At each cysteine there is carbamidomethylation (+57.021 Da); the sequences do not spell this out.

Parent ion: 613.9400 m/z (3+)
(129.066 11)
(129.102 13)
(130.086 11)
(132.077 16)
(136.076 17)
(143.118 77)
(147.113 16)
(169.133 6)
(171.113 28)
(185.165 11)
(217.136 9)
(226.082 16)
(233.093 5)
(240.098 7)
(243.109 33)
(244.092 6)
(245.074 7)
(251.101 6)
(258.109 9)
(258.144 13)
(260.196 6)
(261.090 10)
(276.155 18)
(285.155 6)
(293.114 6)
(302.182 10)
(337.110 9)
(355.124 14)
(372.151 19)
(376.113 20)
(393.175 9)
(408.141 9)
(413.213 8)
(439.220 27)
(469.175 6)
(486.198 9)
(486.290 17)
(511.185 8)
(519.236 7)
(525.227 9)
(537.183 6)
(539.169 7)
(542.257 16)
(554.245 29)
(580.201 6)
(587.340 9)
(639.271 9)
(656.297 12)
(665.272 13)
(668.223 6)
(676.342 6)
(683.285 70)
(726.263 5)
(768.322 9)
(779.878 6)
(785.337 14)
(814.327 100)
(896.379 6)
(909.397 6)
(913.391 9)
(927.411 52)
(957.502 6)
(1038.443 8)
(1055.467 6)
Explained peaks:
147.113: y1
276.155: y2
439.220: y3
554.245: y4
683.285: y5
814.327: y6
927.411: y7
1055.467: y8
171.113: b2
285.155: b3
413.213: b4
542.257: b5
656.297: b6
785.337: b7
913.391: b8
129.102: y1-H2O
130.086: y1-NH3
258.144: y2-H2O
665.272: y5-H2O
909.397: y7-H2O
1038.443: y8-NH3
519.236: y8-H2O++
525.227: b5-NH3
639.271: b6-NH3
768.322: b7-NH3
896.379: b8-NH3
143.118: a2
226.082: internal EN-H2O
233.093: internal ME-CO
240.098: internal QE-H2O
243.109: internal NQ
244.092: internal EN
245.074: internal ED
258.109: internal QE
261.090: internal ME
293.114: internal YE
372.151: internal NQE
408.141: internal EDY
537.183: internal EDYE
136.076: Imm-Y
Interpretation: AVNQENEQLMEDYEK (confidence 99%)
Modified residues: none
Formula: C76H118N20O31S
Precursor error: -0.6 ppm
Bond coverage: 13 of 14
Source protein: Alpha-actinin-1 (ACTN1, P12814)
Protein positions: 267-281
Measured neutral mass: 1838.798 Da
Order not fixed by the main ion series: A1-V2

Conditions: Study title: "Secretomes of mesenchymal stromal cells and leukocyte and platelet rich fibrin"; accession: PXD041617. In terms of species, the sample is from Homo sapiens. The sample: material: L-PRF conditioned medium; extract: conditioned medium, 3 kDa ultrafiltration. Protein digestion was performed with trypsin. The mass spectrometer used was LTQ Orbitrap Elite, with HCD as the fragmentation method.